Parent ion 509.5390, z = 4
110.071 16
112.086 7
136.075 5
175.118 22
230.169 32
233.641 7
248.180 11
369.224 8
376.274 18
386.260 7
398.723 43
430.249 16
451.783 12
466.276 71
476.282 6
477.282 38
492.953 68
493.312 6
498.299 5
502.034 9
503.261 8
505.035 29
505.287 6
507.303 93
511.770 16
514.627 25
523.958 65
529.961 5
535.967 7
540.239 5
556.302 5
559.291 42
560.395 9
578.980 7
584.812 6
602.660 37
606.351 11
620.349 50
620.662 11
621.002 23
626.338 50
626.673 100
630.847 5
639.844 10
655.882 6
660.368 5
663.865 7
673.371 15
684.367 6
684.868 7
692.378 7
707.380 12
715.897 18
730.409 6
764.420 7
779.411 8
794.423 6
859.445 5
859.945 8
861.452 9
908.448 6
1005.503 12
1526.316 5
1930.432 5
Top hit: (+229.16)-AEEPK(+229.16)PESSRPPPR (0.99)
Mods: a TMT 6/10/11-plex tag on the N-terminus and a TMT 6/10/11-plex tag on K5
Elemental formula: C83[13C]8H149N23[15N]2O27
Monoisotopic mass: 2034.1264 Da
Explained intensity: 56%
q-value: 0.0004
Protein's organism: Felis catus
Explained peaks:
y1+	175.118
y3+	369.224
y4+	466.276
y4++	233.641
y7++	398.723
y9++	511.770
y11+++	492.953
y12+++	535.967
y13+++	578.980
b2+	430.249
b3+	559.291
b5++	507.303
b7++	620.349
b8++	663.865
b9++	707.380
b10+++	523.958
b11+++	556.302
y6-NH3+	692.378
y7-NH3+	779.411
y8-NH3+	908.448
y9-NH3+	1005.503
y9-NH3++	503.261
y11-NH3++	730.409
b5-H2O++	498.299
p-H2O++++	505.035
immonium R-NH3	112.086
whole tag	230.169
p-H2O++++ iso1	505.287

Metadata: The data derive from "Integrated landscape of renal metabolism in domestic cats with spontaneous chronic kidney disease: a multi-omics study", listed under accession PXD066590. The sample was obtained from Felis catus. Conditions of this sample: material: kidney cortex. Digestion protease: trypsin. Instrument | Orbitrap Fusion Lumos.